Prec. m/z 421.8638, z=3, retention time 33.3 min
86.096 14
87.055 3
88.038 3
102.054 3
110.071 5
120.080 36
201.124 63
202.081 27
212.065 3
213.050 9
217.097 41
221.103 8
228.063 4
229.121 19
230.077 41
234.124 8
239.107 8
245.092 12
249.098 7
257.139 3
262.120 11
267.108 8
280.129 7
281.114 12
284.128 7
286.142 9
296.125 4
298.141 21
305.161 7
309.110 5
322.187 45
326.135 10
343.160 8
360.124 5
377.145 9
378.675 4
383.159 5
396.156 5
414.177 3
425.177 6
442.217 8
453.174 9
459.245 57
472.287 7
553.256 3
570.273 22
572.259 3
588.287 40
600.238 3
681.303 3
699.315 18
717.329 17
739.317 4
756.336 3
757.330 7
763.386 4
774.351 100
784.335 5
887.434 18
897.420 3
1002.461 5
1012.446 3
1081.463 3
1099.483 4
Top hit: FNDLGEEHFR 0.99
Monoisotopic mass: 1262.5680 Da | Precursor error: +1.2 ppm | Share of listed intensity explained: 65% | Cleavages seen: 7 of 9 | Species: Felis catus
Explained peaks: y6 774.351, y3 459.245, y2 322.187, int ND 230.077, y4 588.287, imm F 120.080, int ND-CO 202.081, y4-H2O 570.273, y7 887.434, y5-H2O 699.315, y5 717.329, imm L/I 86.096, b2-NH3 245.092, b2 262.120, int GEEH 453.174, b3 377.145, y3-NH3 442.217, int NDL 343.160, a2 234.124, int EH 267.108, y2-NH3 305.161, int EH-H2O 249.098, y6-NH3 757.330, y8 1002.461, imm H 110.071, y9-NH3 1099.483, y6-H2O²⁺ 378.675, int EHF 414.177, imm E 102.054, imm N 87.055, y6-H2O 756.336, imm D 88.038

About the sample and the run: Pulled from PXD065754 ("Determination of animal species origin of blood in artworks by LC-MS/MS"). Tryptic digestion (2 h, 25 °C, 50 mM NH4HCO3), C18 cleanup, dried; nanoLC on PepMap C18 trap and analytical column, formic acid water/acetonitrile gradient, ESI-Q-TOF MS/MS in positive mode, data-dependent top-10 fragmentation. Recorded for this sample: extract: tryptic peptide digest. Protease: trypsin. Acquisition instrument: timsTOF HT.